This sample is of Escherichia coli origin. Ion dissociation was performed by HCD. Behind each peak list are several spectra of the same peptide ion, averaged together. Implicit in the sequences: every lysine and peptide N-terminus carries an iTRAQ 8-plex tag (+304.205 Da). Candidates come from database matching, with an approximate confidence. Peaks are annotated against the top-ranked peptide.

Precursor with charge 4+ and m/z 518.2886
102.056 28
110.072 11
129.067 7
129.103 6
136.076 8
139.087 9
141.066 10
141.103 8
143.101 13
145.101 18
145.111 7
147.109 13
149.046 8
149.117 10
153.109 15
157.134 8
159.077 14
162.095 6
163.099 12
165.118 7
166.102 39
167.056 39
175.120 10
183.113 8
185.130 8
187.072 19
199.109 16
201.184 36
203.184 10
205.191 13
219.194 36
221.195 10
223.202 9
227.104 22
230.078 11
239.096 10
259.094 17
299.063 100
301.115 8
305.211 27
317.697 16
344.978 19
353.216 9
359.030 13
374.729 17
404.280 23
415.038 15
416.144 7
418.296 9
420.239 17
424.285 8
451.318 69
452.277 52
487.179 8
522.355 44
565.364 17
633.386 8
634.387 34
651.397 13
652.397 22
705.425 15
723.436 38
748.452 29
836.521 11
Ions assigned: y1 at 451.318; y2 at 522.355; y3 at 651.397; y4 at 748.452; y4²⁺ at 374.729; b1 at 452.277; b2 at 565.364; b3 at 652.397; b4 at 723.436; b5 at 836.521; y3-H2O at 633.386; b3-H2O at 634.387; b4-H2O at 705.425; a1 at 424.285; int. GEN at 301.115; int. GEND at 416.144; immonium E at 102.056; cleaved tag at 305.211
First choice: FLSALAGENDPEAK
Conf.: 99%
Calculated mass: 2069.1254 Da | Source protein: GMP synthase [glutamine-hydrolyzing] (guaA, P04079) | Protein's organism: Escherichia coli